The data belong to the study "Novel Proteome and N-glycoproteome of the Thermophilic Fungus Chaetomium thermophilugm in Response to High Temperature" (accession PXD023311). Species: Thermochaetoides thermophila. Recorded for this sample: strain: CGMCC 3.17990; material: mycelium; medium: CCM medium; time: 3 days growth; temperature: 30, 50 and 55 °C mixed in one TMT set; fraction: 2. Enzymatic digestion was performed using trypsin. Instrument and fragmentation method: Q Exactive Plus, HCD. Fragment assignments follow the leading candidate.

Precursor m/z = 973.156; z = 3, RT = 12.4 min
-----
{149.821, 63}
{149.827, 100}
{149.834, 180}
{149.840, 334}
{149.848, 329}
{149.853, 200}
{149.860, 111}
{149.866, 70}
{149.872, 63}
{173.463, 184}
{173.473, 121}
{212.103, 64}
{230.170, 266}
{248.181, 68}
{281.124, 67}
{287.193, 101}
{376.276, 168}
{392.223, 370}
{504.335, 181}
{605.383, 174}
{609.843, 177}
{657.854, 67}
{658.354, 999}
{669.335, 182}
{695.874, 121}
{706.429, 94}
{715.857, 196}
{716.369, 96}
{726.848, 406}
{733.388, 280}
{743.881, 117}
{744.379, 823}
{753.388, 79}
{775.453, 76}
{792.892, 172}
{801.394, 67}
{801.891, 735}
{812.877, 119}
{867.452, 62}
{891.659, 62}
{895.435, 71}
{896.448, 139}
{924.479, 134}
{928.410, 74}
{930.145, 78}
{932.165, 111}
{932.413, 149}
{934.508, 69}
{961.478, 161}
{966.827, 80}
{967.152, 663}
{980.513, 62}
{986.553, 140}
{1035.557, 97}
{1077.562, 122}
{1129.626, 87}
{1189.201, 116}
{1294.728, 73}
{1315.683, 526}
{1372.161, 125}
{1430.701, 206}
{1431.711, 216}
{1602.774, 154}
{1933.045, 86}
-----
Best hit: no confident match
Precursor neutral mass: 2916.446 Da